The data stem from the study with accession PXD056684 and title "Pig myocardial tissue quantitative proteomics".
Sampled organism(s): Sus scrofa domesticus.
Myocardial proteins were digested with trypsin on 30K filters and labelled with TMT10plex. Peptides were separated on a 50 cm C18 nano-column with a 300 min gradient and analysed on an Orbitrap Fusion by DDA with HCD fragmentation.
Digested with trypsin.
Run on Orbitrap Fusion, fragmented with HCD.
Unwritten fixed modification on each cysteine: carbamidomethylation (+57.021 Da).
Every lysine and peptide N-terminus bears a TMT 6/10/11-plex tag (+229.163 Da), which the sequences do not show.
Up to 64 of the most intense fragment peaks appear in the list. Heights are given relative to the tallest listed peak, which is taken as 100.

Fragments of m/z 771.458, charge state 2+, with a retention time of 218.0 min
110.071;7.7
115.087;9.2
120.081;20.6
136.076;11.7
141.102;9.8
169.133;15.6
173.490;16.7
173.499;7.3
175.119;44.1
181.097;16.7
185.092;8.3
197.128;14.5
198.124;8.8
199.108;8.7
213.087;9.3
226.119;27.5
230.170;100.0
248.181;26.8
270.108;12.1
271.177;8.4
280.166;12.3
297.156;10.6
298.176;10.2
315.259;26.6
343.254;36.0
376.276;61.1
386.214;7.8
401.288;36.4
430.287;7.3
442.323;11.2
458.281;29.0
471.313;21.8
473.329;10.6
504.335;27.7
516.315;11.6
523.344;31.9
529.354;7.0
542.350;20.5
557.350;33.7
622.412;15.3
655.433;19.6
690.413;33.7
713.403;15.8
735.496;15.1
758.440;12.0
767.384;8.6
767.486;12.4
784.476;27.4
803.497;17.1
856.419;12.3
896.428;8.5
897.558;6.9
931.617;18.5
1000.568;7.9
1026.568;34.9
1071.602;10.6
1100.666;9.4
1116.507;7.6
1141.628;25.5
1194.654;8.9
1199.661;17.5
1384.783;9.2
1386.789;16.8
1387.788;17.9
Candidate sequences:
#1 IQAIELEDLLR [0.99]
Mods: only the fixed ones
Backbone bonds with an ion: 9 of 10
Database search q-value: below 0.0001
Residues whose order the peaks leave open: none
Interpreted peaks:
110.071;7.7 [unassigned]
115.087;9.2 [unassigned]
120.081;20.6 [unassigned]
136.076;11.7 [unassigned]
141.102;9.8 [unassigned]
169.133;15.6 [unassigned]
173.490;16.7 [unassigned]
173.499;7.3 [unassigned]
175.119;44.1 [y1]
181.097;16.7 [unassigned]
185.092;8.3 [unassigned]
197.128;14.5 [unassigned]
198.124;8.8 [unassigned]
199.108;8.7 [unassigned]
213.087;9.3 [unassigned]
226.119;27.5 [unassigned]
230.170;100.0 [tag ion]
248.181;26.8 [unassigned]
270.108;12.1 [unassigned]
271.177;8.4 [y2-NH3]
280.166;12.3 [unassigned]
297.156;10.6 [unassigned]
298.176;10.2 [unassigned]
315.259;26.6 [a1]
343.254;36.0 [b1]
376.276;61.1 [unassigned]
386.214;7.8 [unassigned]
401.288;36.4 [y3]
430.287;7.3 [unassigned]
442.323;11.2 [unassigned]
458.281;29.0 [unassigned]
471.313;21.8 [b2]
473.329;10.6 [unassigned]
504.335;27.7 [unassigned]
516.315;11.6 [y4]
523.344;31.9 [unassigned]
529.354;7.0 [unassigned]
542.350;20.5 [b3]
557.350;33.7 [unassigned]
622.412;15.3 [unassigned]
655.433;19.6 [b4]
690.413;33.7 [unassigned]
713.403;15.8 [unassigned]
735.496;15.1 [unassigned]
758.440;12.0 [y6]
767.384;8.6 [unassigned]
767.486;12.4 [unassigned]
784.476;27.4 [b5]
803.497;17.1 [unassigned]
856.419;12.3 [unassigned]
896.428;8.5 [unassigned]
897.558;6.9 [b6]
931.617;18.5 [unassigned]
1000.568;7.9 [y8]
1026.568;34.9 [unassigned]
1071.602;10.6 [y9]
1100.666;9.4 [unassigned]
1116.507;7.6 [unassigned]
1141.628;25.5 [b8]
1194.654;8.9 [unassigned]
1199.661;17.5 [y10]
1384.783;9.2 [unassigned]
1386.789;16.8 [unassigned]
1387.788;17.9 [unassigned]